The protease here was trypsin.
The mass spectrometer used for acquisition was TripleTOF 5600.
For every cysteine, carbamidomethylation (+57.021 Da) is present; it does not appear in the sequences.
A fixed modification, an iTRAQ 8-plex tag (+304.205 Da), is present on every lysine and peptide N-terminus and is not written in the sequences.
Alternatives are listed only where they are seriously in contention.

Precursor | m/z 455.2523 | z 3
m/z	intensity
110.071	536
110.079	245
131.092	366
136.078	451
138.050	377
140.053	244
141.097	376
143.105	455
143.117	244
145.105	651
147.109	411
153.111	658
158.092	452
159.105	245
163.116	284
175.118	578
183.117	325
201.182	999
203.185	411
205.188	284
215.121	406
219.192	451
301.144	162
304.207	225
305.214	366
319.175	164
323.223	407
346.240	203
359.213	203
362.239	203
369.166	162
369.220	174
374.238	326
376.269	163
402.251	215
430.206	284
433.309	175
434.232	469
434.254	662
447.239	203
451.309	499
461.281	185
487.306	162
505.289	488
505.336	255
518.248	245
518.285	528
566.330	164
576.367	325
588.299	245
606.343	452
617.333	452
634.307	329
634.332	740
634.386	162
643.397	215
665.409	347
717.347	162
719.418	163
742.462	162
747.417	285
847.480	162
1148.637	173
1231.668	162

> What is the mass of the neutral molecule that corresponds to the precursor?
Neutral mass = 3 × (m/z − 1.00728) = 1362.735 Da.

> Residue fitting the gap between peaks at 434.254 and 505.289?
The gap amounts to 71.035; the matching residue is alanine (A) at residue mass 71.037.

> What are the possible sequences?
EAEIVAQSGR (very high)

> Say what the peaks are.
{"175.118": "y1", "319.175": "y3", "617.333": "y6", "434.254": "b1", "505.289": "b2", "634.332": "b3", "747.417": "b4", "158.092": "y1-NH3", "430.206": "y4-NH3", "606.343": "a3", "719.418": "a4", "305.214": "cleaved tag"}

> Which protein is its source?
Protein translocase subunit SecA (Ahy_A09g045136, A0A445BLN6), residues 580 to 589; it is shared, with other genes numbering 3.

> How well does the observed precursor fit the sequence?
Expected m/z 455.2543; deviation -4.3 ppm.

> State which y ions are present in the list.
y1, y3 and y6.

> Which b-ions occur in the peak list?
b1, b2, b3 and b4.